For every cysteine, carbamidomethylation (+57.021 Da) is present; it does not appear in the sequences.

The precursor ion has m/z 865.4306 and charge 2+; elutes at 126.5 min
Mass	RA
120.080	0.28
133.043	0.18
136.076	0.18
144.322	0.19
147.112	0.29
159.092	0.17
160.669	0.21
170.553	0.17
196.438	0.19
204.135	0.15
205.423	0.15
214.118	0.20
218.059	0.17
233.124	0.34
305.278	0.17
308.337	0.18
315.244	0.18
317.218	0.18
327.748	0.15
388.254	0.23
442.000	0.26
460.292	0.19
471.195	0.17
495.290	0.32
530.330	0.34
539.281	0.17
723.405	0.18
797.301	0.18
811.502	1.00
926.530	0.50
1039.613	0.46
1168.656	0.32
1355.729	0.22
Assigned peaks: immonium C(cam) = 133.04, y1 = 147.11, immonium W = 159.09, y2 = 204.14, int AAA = 214.12, int GC = 218.06, y3 = 317.22, y4 = 388.25, int PALAAA = 495.29, y6 = 530.33, y9 = 811.50, y10 = 926.53, y11 = 1039.61, y12 = 1168.66
Sequences that fit:
#1 ASGCWELDPALAAALGK | very high, 99%
Modified residues: only the fixed ones
Mass error: -2.2 ppm
Share of listed intensity explained: 55%
Bond coverage: 9 of 16
Order not fixed by the main ion series: A1-W5, P9-L11

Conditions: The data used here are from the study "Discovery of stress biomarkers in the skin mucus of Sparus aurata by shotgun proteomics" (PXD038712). This sample is of Sparus aurata origin. The sample: material: skin mucus; treatment: hypoxia. Enzyme: trypsin. Instrument = Q Exactive.